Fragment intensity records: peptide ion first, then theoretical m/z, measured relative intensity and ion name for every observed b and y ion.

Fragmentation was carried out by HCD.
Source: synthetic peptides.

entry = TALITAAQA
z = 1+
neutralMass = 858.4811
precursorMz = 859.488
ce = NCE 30
Product m/z         Relative intensity  annotation
173.0921            340                 b2
218.1135            200                 y2
286.1761            1000                b3
399.2602            300                 b4
461.2354            150                 y5
500.3079            180                 b5
571.3450            240                 b6
642.3821            180                 b7

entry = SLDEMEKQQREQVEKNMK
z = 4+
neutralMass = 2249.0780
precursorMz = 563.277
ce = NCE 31
Product m/z         Relative intensity  annotation
147.1128            90                  y1
201.1234            150                 b2
278.1533            30                  y2
316.1503            30                  b3
392.1962            30                  y3
515.9437            20                  y12+++
520.2912            30                  y4
581.3058            20                  y9++
602.6381            140                 y14+++
645.3351            40                  y10++
645.6523            130                 y15+++
649.3338            20                  y5
683.9946            1000                y16+++
709.3644            80                  y11++
721.6893            80                  y17+++
773.4119            80                  y12++
837.9332            60                  y13++
903.4535            40                  y14++
961.4295            20                  b8

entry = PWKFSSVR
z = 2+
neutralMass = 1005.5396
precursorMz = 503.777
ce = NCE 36
Product m/z         Relative intensity  annotation
175.1190            220                 y1
284.1393            230                 b2
361.2194            30                  y3
362.2110            50                  y6++
412.2343            10                  b3
448.2514            200                 y4
559.3027            30                  b4
595.3198            830                 y5
723.4148            1000                y6
909.4941            420                 y7

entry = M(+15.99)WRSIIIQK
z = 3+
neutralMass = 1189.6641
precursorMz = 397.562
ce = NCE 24
Product m/z         Relative intensity  annotation
147.1128            390                 y1
194.6314            70                  y3++
245.6152            40                  b3++
251.1734            210                 y4++
275.1714            330                 y2
289.1312            90                  b4++
334.1220            30                  b2
345.6732            110                 b5++
388.2554            1000                y3
402.2153            50                  b6++
429.2820            480                 y7++
458.7573            10                  b7++
490.2231            40                  b3
501.3395            980                 y4
522.3217            620                 y8++
522.7866            10                  b8++
577.2551            200                 b4
614.4236            40                  y5
690.3392            560                 b5
701.4556            60                  y6
803.4233            210                 b6
916.5073            70                  b7

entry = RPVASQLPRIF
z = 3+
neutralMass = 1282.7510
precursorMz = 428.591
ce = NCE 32
Product m/z         Relative intensity  annotation
166.0863            110                 y1
254.1611            150                 b2
266.6657            70                  y4++
353.2296            110                 b3
424.2667            170                 b4
435.2714            40                  y3
503.3012            20                  b9++
511.2987            140                 b5
532.3242            1000                y4
639.3573            460                 b6
645.4083            150                 y5
752.4413            20                  b7
773.4669            20                  y6

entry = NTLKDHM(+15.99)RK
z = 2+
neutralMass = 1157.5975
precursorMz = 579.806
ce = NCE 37
Product m/z         Relative intensity  annotation
147.1128            1000                y1
216.0979            924                 b2
303.2139            141                 y2
329.1819            152                 b3
415.7187            217                 y6++
450.2493            54                  y3
472.2607            141                 y7++
522.7845            120                 y8++
572.3038            250                 b5
587.3082            402                 y4
702.3351            522                 y5
830.4301            293                 y6
943.5142            141                 y7

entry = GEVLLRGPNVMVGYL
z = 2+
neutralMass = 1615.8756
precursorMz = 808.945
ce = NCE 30
Product m/z         Relative intensity  annotation
132.1019            140                 y1
187.0713            150                 b2
286.1397            390                 b3
295.1652            710                 y2
352.1867            190                 y3
399.2238            140                 b4
451.2551            200                 y4
468.7667            140                 b9++
512.3079            30                  b5
518.3009            670                 b10++
582.2956            80                  y5
583.8212            300                 b11++
633.3553            70                  b12++
661.8661            140                 b13++
668.4090            370                 b6
725.4304            110                 b7
780.4343            260                 y14++
936.5261            270                 b9
1035.5946           730                 b10
1105.5823           190                 y10
1166.6350           1000                b11
1218.6664           170                 y11
1265.7035           670                 b12
1322.7250           1000                b13
1331.7504           80                  y12
1485.7882           50                  b14

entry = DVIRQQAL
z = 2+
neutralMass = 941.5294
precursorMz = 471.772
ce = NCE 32
Product m/z         Relative intensity  annotation
132.1019            420                 y1
203.1390            220                 y2
215.1026            410                 b2
306.6768            30                  b5++
370.7061            30                  b6++
406.2247            80                  b7++
484.2878            180                 b4
612.3464            250                 b5
615.3573            410                 y5
728.4413            1000                y6
740.4050            660                 b6
811.4421            290                 b7

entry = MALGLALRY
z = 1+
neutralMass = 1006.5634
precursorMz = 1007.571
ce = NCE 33
Product m/z         Relative intensity  annotation
203.0849            160                 b2
316.1689            90                  b3
338.1823            200                 y2
373.1904            790                 b4
451.2664            160                 y3
486.2745            490                 b5
522.3035            140                 y4
557.3116            860                 b6
670.3956            170                 b7
692.4090            100                 y6
805.4930            110                 y7
826.4968            1000                b8

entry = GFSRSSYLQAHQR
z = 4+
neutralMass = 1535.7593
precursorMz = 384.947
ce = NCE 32
Product m/z         Relative intensity  annotation
175.1190            533                 y1
205.0972            107                 b2
220.6219            333                 y3++
256.1404            147                 y4++
268.1348            40                  b5++
303.1775            493                 y2
311.6508            267                 b6++
376.7117            133                 y6++
440.2365            733                 y3
444.8971            427                 y11+++
448.2303            40                  b4
511.2736            1000                y4
622.2944            440                 b6
639.3322            626                 y5
752.4162            133                 y6

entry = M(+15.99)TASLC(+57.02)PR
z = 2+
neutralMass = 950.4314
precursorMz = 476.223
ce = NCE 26
Product m/z         Relative intensity  annotation
175.1190            20                  y1
249.0903            520                 b2
272.1717            230                 y2
273.1469            30                  y4++
316.6629            20                  y5++
320.1275            120                 b3
407.1595            30                  b4
432.2024            410                 y3
545.2864            310                 y4
632.3185            1000                y5
703.3556            1000                y6
804.4033            230                 y7

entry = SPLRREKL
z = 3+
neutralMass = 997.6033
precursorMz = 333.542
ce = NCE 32
Product m/z         Relative intensity  annotation
132.1019            120                 y1
185.0921            50                  b2
260.1969            50                  y2
305.6928            40                  b5++
351.2245            140                 y5++
370.2141            120                 b6++
407.7665            350                 y6++
434.2616            170                 b7++
456.2929            1000                y7++
545.3406            60                  y4

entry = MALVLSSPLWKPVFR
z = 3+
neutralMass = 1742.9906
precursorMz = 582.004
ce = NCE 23
Product m/z         Relative intensity  annotation
203.0849            240                 b2
316.1689            260                 b3
415.2374            120                 b4
518.3085            30                  y4
521.8135            60                  y8++
528.3214            30                  b5
565.3295            90                  y9++
608.8455            370                 y10++
646.4035            10                  y5
665.3875            1000                y11++
714.9218            570                 y12++
771.4637            430                 y13++
806.9823            180                 y14++
832.4828            10                  y6
1042.6196           20                  y8

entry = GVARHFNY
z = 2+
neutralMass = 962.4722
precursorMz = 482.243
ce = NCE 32
Product m/z         Relative intensity  annotation
157.0972            220                 b2
182.0812            170                 y1
261.1508            170                 b5++
296.1241            180                 y2
334.6850            310                 b6++
384.2354            410                 b4
391.7065            710                 b7++
404.1985            50                  y6++
443.1925            20                  y3
453.7327            30                  y7++
521.2943            1000                b5
580.2514            50                  y4
668.3627            350                 b6
736.3525            100                 y5
782.4056            200                 b7
807.3896            510                 y6